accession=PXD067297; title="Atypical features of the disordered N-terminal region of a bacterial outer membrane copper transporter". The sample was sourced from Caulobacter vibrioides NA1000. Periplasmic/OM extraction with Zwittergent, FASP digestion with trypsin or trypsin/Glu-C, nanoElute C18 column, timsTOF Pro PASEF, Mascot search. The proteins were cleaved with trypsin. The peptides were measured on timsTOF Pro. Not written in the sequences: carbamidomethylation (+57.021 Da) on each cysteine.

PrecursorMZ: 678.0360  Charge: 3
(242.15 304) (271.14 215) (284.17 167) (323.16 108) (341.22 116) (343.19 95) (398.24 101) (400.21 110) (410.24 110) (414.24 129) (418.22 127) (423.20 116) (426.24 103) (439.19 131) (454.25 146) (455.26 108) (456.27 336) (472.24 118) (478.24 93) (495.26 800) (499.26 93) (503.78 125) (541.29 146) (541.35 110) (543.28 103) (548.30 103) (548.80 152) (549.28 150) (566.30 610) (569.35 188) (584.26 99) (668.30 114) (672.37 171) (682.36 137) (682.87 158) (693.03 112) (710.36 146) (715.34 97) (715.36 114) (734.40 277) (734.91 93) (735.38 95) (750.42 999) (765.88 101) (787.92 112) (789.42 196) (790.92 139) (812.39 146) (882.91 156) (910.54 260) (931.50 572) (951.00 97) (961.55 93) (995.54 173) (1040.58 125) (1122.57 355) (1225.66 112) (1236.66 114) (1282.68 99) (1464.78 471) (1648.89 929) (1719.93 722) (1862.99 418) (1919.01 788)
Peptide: IGAAAAITQLEGWAIAPNHK - 99%
Molecular formula: C92H146N26O26
Calculated monoisotopic mass: 2031.0902 Da
Error: -2.0 ppm
Explained intensity: 60%
Bond coverage: 13 of 19
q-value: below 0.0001
Annotated peaks:
- b3, 242.15
- internal GAAA, 271.14
- y2, 284.17
- internal AITQ, 414.24
- b6, 455.26
- internal TQLE, 472.24
- y4-NH3, 478.24
- y4, 495.26
- y5-NH3, 549.28
- y5, 566.30
- precursor-NH3^3, 672.37
- y12^2, 682.36
- y7, 750.42
- y14^2, 789.42
- b10, 910.54
- y18^2, 931.50
- y19-H2O^2, 951.00
- y10, 1122.57
- b13, 1282.68
- y13, 1464.78
- y15, 1648.89
- y16, 1719.93
- y19, 1919.01